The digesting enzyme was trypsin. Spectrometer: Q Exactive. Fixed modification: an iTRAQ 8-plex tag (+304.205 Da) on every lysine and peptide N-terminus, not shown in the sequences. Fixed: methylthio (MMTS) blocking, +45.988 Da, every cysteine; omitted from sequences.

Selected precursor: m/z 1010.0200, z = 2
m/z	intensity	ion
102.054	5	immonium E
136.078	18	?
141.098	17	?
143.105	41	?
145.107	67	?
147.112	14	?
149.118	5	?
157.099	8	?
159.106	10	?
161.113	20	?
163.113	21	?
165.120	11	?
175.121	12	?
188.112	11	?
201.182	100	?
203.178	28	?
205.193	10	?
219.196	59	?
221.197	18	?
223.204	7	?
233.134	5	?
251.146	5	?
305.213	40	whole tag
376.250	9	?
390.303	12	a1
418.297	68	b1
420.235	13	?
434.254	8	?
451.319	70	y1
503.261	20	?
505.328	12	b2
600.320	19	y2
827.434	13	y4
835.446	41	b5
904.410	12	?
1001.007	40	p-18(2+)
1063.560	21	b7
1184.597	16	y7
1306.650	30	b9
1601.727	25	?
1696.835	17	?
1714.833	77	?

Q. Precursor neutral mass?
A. 2018.025 Da; that is (m/z − 1.00728) times 2.

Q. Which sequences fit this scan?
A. ISSQDVEENICK
Probability correct: 99%

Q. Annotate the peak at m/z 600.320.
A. m/z 600.320 is identified as y2, representing the last 2 residues (CK), charge 1+.

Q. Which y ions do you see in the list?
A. y1, y2, y4 and y7.